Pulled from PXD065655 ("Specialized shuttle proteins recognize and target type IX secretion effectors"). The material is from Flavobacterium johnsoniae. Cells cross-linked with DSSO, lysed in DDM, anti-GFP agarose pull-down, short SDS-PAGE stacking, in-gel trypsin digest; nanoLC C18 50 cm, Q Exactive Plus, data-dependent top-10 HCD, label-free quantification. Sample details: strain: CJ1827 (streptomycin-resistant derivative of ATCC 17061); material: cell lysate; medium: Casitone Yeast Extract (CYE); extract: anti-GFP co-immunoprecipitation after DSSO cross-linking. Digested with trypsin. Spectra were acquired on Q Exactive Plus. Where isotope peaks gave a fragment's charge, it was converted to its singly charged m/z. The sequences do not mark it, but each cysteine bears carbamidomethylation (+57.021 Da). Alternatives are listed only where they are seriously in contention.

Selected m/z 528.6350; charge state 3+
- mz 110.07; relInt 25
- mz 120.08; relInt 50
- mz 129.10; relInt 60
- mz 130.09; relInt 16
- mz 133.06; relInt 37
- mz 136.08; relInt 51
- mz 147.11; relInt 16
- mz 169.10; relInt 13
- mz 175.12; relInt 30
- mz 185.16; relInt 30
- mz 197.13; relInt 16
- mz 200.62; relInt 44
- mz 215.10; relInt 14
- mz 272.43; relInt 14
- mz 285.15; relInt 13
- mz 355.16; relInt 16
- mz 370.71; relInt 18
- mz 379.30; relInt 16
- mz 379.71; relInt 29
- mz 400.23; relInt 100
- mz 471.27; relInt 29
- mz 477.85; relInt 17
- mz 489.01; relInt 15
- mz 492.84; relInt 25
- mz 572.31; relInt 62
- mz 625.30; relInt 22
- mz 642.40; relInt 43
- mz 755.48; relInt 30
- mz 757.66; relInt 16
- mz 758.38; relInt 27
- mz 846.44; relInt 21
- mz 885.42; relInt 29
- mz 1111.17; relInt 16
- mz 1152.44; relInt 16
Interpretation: KPVIGFIAGETAPAGR
Conf.: probable
Alternative assignments: -
Chemical formula: C72H118N20O20
Theoretical neutral mass: 1582.8831 Da
Intensity explained: 46%
Bond coverage: 7 of 15
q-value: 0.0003
Protein match: Succinate--CoA ligase [ADP-forming] subunit alpha (sucD, A0A1J7CGN8)
Position in protein: 229-244
Species: Flavobacterium johnsoniae
Order taken from the database: K1-F6, G9-E10, P13-G15
Matched peaks: 175.12 (y1) | 400.23 (y4) | 200.62 (y4²⁺) | 471.27 (y5) | 572.31 (y6) | 758.38 (y8) | 642.40 (b6) | 755.48 (b7) | 169.10 (AP internal) | 197.13 (PV internal) | 120.08 (imm(F))